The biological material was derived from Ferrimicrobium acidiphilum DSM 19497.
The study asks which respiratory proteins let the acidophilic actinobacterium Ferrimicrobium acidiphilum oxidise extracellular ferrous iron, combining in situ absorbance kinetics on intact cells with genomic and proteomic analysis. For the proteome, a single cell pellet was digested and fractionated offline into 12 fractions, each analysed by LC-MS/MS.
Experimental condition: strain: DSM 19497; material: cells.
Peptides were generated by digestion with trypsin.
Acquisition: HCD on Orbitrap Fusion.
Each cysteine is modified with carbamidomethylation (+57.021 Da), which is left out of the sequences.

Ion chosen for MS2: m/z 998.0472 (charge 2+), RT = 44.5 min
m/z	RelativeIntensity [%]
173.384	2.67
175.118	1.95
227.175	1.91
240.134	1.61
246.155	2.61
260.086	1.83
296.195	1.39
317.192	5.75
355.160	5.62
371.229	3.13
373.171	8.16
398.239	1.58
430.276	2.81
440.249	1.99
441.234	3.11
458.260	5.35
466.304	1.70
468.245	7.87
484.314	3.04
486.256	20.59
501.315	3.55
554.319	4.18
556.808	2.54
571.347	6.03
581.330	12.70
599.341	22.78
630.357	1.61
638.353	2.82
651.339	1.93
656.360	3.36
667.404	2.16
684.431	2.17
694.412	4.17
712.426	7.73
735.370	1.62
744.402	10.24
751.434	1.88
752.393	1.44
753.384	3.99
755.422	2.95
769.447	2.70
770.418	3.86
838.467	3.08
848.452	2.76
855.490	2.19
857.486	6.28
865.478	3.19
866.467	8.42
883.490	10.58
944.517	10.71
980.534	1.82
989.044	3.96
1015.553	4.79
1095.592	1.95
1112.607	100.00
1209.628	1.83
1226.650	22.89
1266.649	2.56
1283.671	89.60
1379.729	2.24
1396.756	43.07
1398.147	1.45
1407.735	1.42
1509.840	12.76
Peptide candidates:
1) IDGSLLLGNPASINEALAAR 0.99
Error: +0.1 ppm
Explained intensity: 90%
Backbone bonds with an ion: 17 of 19
Protein's organism: Ferrimicrobium acidiphilum
Precursor neutral mass: 1994.080 Da
Fragment annotation: {"175.118": "y1+", "227.175": "internal-LL", "246.155": "y2+", "260.086": "internal-DGS", "317.192": "y3+", "355.160": "b4-H2O+", "371.229": "internal-GSLL", "373.171": "b4+", "398.239": "internal-LLGN", "430.276": "y4+", "458.260": "a5+", "468.245": "b5-H2O+", "486.256": "b5+", "501.315": "y5+", "556.808": "y11++", "571.347": "a6+", "581.330": "b6-H2O+", "599.341": "b6+", "630.357": "y6+", "684.431": "a7+", "694.412": "b7-H2O+", "712.426": "b7+", "744.402": "y7+", "751.434": "b8-H2O+", "755.422": "y15++", "769.447": "b8+", "855.490": "y17++", "857.486": "y8+", "865.478": "b9-H2O+", "866.467": "b9-NH3+", "883.490": "b9+", "944.517": "y9+", "980.534": "b10+", "989.044": "prec-H2O++", "1015.553": "y10+", "1112.607": "y11+", "1209.628": "y12-NH3+", "1226.650": "y12+", "1266.649": "y13-NH3+", "1283.671": "y13+", "1379.729": "y14-NH3+", "1396.756": "y14+", "1509.840": "y15+"}